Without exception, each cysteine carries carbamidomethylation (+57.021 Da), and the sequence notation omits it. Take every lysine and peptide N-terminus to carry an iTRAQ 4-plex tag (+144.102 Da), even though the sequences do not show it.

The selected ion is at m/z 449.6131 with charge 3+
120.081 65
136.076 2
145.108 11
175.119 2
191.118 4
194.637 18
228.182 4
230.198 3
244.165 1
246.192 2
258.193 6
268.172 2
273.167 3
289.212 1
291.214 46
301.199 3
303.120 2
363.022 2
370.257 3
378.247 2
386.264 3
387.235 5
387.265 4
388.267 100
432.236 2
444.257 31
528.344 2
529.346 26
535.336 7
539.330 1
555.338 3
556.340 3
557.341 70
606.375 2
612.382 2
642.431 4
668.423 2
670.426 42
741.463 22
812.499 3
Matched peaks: y1 = 291.214; y2 = 388.267; y2²⁺ = 194.637; y3 = 535.336; y3²⁺ = 268.172; y4 = 606.375; b1 = 258.193; b2 = 387.235; b3 = 444.257; b4 = 557.341; b5 = 670.426; b6 = 741.463; b7 = 812.499; y2-H2O = 370.257; b4-H2O = 539.330; a1 = 230.198; a4 = 529.346; a5 = 642.431; immonium F = 120.081; intact tag = 145.108
Peptide: IEGLLAAFPK (prob. 99%)
PTMs: only the fixed ones
Intensity explained: 91%
Bond coverage: 9 of 9
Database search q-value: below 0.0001
Protein match: Coatomer subunit delta (Arcn1, Q5XJY5)
Organism: Mus musculus
Neutral mass: 1345.817 Da

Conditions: The origin of the sample is Mus musculus. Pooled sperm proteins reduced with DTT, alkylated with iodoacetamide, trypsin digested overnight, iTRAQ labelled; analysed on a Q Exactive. The sample: material: sperm; itraq mix: Cmtm4 knockout and wild type. The proteins were cleaved with trypsin. Acquired on Q Exactive.